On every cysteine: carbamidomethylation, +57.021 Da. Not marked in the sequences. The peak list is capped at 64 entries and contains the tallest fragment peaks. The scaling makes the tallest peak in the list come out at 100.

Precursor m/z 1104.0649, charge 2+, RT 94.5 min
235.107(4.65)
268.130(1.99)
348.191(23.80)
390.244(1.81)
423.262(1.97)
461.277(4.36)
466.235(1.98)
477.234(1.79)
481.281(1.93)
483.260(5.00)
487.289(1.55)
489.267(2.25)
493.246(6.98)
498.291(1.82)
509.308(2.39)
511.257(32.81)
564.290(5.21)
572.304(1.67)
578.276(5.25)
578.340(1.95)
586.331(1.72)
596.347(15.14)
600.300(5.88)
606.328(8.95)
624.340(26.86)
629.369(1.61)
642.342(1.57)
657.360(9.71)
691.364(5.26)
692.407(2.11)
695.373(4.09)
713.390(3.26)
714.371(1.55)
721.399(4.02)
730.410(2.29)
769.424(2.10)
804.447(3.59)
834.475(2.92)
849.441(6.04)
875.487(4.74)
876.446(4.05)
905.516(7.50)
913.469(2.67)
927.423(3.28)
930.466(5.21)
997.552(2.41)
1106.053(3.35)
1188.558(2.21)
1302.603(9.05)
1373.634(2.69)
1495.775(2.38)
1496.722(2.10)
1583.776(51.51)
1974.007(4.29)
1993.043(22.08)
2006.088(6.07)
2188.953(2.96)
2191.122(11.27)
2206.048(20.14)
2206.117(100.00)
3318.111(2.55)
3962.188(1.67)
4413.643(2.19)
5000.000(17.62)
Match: SFLYLPLANEECIAYYIK
Confidence: high, 99%
Competing matches: none
PTMs: only the fixed ones
Precursor error: +6.0 ppm
Bond coverage: 12 of 17
Peak annotations:
m/z 235.107: b2
m/z 348.191: b3
m/z 423.262: y3
m/z 483.260: a4
m/z 487.289: int. LYLP
m/z 493.246: b4-H2O
m/z 511.257: b4
m/z 586.331: y4
m/z 596.347: a5
m/z 606.328: b5-H2O
m/z 624.340: b5
m/z 657.360: y5
m/z 721.399: b6
m/z 834.475: b7
m/z 905.516: b8
m/z 930.466: y7
m/z 1188.558: y9
m/z 1302.603: y10
m/z 1373.634: y11
m/z 1583.776: y13

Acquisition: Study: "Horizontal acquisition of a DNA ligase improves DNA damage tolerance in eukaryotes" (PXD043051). The sample was obtained from Adineta vaga. Sample conditions: material: whole animal soluble protein extract. Peptides were produced with trypsin as the protease. The experiment used timsTOF Pro as its mass spectrometer.